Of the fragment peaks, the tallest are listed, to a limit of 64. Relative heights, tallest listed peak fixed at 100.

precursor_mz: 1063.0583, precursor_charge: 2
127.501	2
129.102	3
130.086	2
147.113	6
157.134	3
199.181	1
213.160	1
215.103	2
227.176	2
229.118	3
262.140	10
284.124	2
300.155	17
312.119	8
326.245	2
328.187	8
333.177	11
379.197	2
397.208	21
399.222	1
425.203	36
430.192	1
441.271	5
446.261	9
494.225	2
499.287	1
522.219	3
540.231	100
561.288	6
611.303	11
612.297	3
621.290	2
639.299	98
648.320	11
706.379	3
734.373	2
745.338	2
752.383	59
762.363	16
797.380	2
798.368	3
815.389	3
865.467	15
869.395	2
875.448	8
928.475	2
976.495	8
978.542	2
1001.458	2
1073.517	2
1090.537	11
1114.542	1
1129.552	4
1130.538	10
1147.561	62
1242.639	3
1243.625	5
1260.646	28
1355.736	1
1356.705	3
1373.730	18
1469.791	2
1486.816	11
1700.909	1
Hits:
1. [-17.0265]-QEAIDVLLLGNTLNSDLADK | almost certain
Modified residues: cyclisation to pyroglutamate on the N-terminus; Precursor mass error: +3.3 ppm; Bond coverage: 17 of 19; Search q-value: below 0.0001; Taxon: Mus musculus; Measured neutral mass: 2124.102 Da
Interpreted peaks:
y1-H2O	129.102
y1-NH3	130.086
y1	147.113
internal LL-CO	199.181
internal VL	213.160
internal DV	215.103
internal LL	227.176
internal ID	229.118
y2	262.140
a3	284.124
internal AID	300.155
b3	312.119
internal VLL	326.245
internal IDV	328.187
y3	333.177
a4	397.208
internal AIDV	399.222
b4	425.203
internal LNSD	430.192
internal IDVL	441.271
y4	446.261
b5-H2O	522.219
b5	540.231
y5	561.288
a6	611.303
b6-H2O	621.290
b6	639.299
y6	648.320
b7-H2O	734.373
y7-NH3	745.338
b7	752.383
y7	762.363
b8	865.467
y8	875.448
y9	976.495
b9	978.542
y10-NH3	1073.517
y10	1090.537
y11-H2O	1129.552
y11-NH3	1130.538
y11	1147.561
y12-H2O	1242.639
y12-NH3	1243.625
y12	1260.646
y13-NH3	1356.705
y13	1373.730
y14-NH3	1469.791
y14	1486.816
y16	1700.909

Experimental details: The sample was obtained from Mus musculus. Recorded for this sample: strain: C57BL/10J; extract: SDS lysate, MED FASP LysC and trypsin digest. The digestion used trypsin. The peptide ions were fragmented by HCD; the mass spectrometer was Q Exactive HF.